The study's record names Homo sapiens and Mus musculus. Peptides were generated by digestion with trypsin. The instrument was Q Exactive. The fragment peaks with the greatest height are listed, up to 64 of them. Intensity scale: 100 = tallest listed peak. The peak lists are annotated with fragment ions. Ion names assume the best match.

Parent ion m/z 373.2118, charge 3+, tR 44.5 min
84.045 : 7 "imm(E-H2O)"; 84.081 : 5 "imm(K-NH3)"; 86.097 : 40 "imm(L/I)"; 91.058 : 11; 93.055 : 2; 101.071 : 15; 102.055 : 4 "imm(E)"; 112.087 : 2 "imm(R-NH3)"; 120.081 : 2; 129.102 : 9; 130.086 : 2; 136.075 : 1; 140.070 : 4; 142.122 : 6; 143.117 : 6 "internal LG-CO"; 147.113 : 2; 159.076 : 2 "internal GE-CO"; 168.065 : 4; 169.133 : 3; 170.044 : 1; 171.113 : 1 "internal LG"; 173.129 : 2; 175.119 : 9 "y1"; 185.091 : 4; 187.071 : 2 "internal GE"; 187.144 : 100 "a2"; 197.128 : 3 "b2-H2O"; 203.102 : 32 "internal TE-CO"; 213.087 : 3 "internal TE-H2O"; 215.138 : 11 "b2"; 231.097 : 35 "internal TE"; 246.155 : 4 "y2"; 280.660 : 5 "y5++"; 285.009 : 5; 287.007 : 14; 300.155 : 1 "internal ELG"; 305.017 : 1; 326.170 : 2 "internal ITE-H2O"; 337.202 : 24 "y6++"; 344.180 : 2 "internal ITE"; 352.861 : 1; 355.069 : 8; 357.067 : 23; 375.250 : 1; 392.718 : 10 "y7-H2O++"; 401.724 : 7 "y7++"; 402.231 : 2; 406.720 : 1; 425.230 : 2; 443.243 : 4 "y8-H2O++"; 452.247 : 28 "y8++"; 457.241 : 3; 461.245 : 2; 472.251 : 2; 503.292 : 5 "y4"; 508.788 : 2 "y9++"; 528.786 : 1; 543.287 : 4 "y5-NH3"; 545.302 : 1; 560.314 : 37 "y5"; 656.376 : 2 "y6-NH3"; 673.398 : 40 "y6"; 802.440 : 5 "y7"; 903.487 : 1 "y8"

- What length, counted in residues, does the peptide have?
  10 residues.

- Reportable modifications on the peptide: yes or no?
  Negative.

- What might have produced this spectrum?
  TITELGEKAR
Estimated confidence: secure, 99%

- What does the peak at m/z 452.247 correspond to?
  mz=452.247; ion=y8++; description=the last 8 residues (TELGEKAR), charge 2+

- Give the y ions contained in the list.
  y1, y2, y4, y5, y6, y7, y8 and y9.

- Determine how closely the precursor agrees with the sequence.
  Theoretical m/z 373.2119; mass error -0.3 ppm.